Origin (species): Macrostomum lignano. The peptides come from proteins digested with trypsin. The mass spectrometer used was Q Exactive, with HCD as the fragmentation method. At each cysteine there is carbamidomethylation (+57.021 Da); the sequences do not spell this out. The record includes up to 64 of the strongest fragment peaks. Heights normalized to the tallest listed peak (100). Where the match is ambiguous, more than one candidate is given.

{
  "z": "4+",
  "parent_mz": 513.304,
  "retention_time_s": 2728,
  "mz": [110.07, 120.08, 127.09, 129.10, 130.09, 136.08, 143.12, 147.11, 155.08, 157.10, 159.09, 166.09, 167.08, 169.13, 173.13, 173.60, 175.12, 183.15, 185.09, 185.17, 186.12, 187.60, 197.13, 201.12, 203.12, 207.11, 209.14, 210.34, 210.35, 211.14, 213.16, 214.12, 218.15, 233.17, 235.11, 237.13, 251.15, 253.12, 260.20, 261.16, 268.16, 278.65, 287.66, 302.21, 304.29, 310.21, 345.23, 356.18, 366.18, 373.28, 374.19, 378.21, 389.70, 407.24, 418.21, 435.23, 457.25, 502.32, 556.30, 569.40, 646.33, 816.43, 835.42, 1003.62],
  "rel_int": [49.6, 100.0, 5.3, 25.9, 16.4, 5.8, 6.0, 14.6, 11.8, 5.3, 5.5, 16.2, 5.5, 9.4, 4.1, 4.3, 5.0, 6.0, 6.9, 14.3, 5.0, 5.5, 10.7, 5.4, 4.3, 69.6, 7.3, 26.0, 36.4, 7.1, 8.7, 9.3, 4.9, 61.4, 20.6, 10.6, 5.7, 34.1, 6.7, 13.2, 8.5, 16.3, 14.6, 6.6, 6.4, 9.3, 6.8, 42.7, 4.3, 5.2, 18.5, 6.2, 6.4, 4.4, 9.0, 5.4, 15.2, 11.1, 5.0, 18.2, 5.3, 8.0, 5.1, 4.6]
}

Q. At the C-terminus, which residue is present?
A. Lysine (K).

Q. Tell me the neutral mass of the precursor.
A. 2049.187 Da, found by subtracting 1.00728 from the m/z and multiplying the difference by 4.

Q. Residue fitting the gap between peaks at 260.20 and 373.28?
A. The gap equals 113.08 and corresponds to leucine or isoleucine (L/I), which has a residue mass of 113.08.

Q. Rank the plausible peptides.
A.
* HVHISFGGVLPSIHPVLLK (0.99)

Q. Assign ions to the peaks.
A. 110.07 (imm(H)), 120.08 (imm(F)), 129.10 (y1-H2O), 130.09 (y1-NH3), 147.11 (y1), 157.10 (int GV), 167.08 (int PS-H2O), 169.13 (int PV-CO), 173.13 (int IS-CO), 183.15 (int LP-CO), 185.09 (int PS), 185.17 (int VL-CO), 187.60 (b3^2), 197.13 (int PV), 201.12 (int IS), 207.11 (int SF-CO), 209.14 (a2), 211.14 (int LP), 213.16 (int VL), 214.12 (int GGV), 235.11 (int SF), 237.13 (b2), 251.15 (int HI), 260.20 (y2), 278.65 (b5-H2O^2), 287.66 (b5^2), 310.21 (int VLP), 356.18 (b3-H2O), 373.28 (y3), 374.19 (b3), 389.70 (b7^2), 418.21 (b8^2), 435.23 (int PSIH), 502.32 (y9^2), 556.30 (b5-H2O), 569.40 (y5), 835.42 (b8), 1003.62 (y9)